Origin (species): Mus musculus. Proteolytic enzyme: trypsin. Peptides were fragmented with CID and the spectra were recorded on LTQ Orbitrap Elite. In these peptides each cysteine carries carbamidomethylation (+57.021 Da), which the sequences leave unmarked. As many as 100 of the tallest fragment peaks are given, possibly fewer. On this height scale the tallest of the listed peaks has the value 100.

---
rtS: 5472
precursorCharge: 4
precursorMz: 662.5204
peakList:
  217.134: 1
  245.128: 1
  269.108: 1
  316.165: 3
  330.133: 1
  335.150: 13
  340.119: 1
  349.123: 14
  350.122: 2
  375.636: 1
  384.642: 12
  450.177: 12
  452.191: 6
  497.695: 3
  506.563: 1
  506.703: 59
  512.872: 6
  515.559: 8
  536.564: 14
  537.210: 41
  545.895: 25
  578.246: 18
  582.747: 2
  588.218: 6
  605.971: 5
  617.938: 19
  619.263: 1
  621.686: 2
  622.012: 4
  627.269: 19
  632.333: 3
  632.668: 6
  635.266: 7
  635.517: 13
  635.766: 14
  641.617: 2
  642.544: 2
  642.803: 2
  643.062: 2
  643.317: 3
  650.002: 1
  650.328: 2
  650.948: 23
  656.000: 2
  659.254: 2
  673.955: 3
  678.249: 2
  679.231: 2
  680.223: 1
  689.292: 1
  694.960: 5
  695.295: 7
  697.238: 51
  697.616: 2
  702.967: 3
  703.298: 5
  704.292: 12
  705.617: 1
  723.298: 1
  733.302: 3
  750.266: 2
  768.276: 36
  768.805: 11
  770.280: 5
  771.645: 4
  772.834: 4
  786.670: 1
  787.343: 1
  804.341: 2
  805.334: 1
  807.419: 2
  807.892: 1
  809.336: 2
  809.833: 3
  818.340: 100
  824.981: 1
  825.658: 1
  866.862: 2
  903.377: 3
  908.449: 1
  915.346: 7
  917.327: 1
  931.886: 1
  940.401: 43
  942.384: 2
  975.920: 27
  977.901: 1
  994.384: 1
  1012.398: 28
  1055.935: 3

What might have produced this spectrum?
CEVCELHVHPDCVPFACSDCR
Estimated probability: 99%

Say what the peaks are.
PF-CO internal 217.134; PF internal 245.128; y4²⁺ 269.108; PFA internal 316.165; y2 335.150; y5-H2O²⁺ 340.119; y5²⁺ 349.123; y6-H2O²⁺ 375.636; y6²⁺ 384.642; y3 450.177; y8-H2O²⁺ 497.695; y8²⁺ 506.703; b12³⁺ 512.872; y4 537.210; b13³⁺ 545.895; b14³⁺ 578.246; b9²⁺ 582.747; b15³⁺ 627.269; b16³⁺ 650.948; y5-H2O 679.231; y5 697.238; b17³⁺ 704.292; b18³⁺ 733.302; y6-H2O 750.266; y6 768.276; b12²⁺ 768.805; b19³⁺ 771.645; y19³⁺ 786.670; b13-H2O²⁺ 809.336; b13-H2O²⁺+i 809.833; b13²⁺ 818.340; b20³⁺ 824.981; b14²⁺ 866.862; y7 915.346; b15²⁺ 940.401; b16²⁺ 975.920; y8-H2O 994.384; y8 1012.398; b17²⁺ 1055.935

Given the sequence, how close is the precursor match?
m/z calculated: 662.5208. Resulting error: -0.6 ppm.

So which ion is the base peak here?
At m/z 818.340: b13²⁺, corresponding to the first 13 residues (CEVCELHVHPDCV), charge 2+.

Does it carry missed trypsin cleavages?
The peptide contains none.

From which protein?
Diacylglycerol kinase theta (Dgkq, Q6P5E8), residues 143 to 163.